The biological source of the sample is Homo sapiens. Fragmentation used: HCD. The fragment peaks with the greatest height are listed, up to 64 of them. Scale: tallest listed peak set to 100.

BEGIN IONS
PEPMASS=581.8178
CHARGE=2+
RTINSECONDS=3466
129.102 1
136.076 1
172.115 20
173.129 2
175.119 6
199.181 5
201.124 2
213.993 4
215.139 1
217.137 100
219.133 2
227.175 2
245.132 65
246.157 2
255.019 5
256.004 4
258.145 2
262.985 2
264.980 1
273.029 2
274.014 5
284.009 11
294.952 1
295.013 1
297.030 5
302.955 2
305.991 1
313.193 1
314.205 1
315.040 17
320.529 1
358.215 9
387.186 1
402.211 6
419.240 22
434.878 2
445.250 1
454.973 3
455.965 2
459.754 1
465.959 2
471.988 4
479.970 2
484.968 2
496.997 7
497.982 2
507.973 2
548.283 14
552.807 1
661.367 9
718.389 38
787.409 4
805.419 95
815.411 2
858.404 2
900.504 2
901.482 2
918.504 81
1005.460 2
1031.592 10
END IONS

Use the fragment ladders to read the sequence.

In neutral form, the 2+ precursor at m/z 581.8178 has a mass of 1161.621 Da.

y-ion ladder, read starting at the C-terminus, from H2O plus a proton (19.018):
y1 175.119: +156.101 = R
y3 419.240: +244.121 = a mass that would fit F + P, or L/I + M
y4 548.283: +129.043 = E
y5 661.367: +113.084 = L/I
y6 718.389: +57.022 = G
y7 805.419: +87.030 = S
y8 918.504: +113.085 = L/I
y9 1031.592: +113.088 = L/I
Final y -> MH+: 131.04 = M

b series, read from the N-terminus, beginning at a proton (1.007):
b2 245.132: +244.125 = a mass that would fit F + P, or L/I + M
b3 358.215: +113.083 = L/I
b4 445.250: +87.035 = S

That gives MLLSGLE(244.121 Da)R; these steps do not settle the rest. Leu and Ile weigh the same, so both are written L.

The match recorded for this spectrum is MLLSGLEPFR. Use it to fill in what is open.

244.121 = PF (calculated 244.121)
Its calculated mass is 1161.622 Da, and the precursor gives 1161.621.

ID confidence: 0.99
Assigned peaks:
175.119  y1
419.240  y3
548.283  y4
661.367  y5
718.389  y6
805.419  y7
918.504  y8
459.754  y8 2+
1031.592  y9
245.132  b2
358.215  b3
445.250  b4
402.211  y3-NH3
787.409  y7-H2O
901.482  y8-NH3
217.137  a2
173.129  internal LS-CO
199.181  internal LL-CO
201.124  internal LS
227.175  internal LL
258.145  internal LSG
387.186  internal SGLE